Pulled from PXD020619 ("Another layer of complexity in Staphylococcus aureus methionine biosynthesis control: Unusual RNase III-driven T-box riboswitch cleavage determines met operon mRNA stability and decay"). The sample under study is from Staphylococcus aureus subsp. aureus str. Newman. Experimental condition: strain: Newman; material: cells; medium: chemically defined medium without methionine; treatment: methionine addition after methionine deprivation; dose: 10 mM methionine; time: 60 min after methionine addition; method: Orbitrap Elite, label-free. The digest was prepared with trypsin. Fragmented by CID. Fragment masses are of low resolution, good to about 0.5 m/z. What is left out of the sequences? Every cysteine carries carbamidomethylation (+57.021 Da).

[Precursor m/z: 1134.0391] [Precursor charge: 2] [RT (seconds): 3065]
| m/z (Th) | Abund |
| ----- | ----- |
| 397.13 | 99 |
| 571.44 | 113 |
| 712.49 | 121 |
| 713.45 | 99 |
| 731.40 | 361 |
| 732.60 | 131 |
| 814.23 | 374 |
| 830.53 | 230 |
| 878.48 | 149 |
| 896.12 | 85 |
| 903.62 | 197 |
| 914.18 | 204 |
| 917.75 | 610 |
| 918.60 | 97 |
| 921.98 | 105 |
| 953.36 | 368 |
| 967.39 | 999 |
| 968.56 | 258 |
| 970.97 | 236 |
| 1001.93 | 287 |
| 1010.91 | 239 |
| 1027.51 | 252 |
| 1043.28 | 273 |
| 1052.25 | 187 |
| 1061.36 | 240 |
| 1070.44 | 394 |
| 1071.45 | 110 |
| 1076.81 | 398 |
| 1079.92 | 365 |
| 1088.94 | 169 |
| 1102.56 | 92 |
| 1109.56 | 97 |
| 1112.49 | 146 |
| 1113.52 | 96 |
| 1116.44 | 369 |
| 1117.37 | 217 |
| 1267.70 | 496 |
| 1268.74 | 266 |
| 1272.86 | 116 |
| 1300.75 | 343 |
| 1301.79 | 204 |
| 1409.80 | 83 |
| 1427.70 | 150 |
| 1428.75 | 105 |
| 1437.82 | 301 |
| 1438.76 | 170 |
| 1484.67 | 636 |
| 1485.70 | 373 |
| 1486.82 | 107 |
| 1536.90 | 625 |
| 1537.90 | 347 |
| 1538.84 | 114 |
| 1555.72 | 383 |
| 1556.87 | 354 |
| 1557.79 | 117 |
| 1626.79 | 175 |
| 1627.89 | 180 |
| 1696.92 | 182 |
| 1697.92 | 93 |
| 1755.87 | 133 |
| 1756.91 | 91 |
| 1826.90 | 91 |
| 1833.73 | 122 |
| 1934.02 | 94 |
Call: DVLLAEAAGCHYHVCHVSTK [near certain, 99%]
Formula: C97H151N29O30S2 | Monoisotopic mass: 2266.0623 Da | Explained intensity: 64% | Residues whose order the peaks leave open: V2-L4, H11-Y12, V17-K20
Peak annotations:
571.44,y5+
712.49,b7+
731.40,y6+
814.23,y14++
830.53,y7+
878.48,y15++
914.18,y16++
917.75,b16++
967.39,y8+
968.56,y8+ M+1
1076.81,y19++
1109.56,a11+
1267.70,y10+
1268.74,y10+ M+1
1300.75,b12+
1301.79,b12+ M+1
1409.80,a13+ or y11-H2O+
1427.70,y11+
1428.75,y11+ M+1
1437.82,b13+
1438.76,b13+ M+1
1484.67,y12+
1485.70,y12+ M+1
1536.90,b14+
1537.90,b14+ M+1
1555.72,y13+
1556.87,y13+ M+1
1626.79,y14+
1627.89,y14+ M+1
1696.92,b15+
1697.92,b15+ M+1
1755.87,y15+
1756.91,y15+ M+1
1826.90,y16+
1833.73,b16+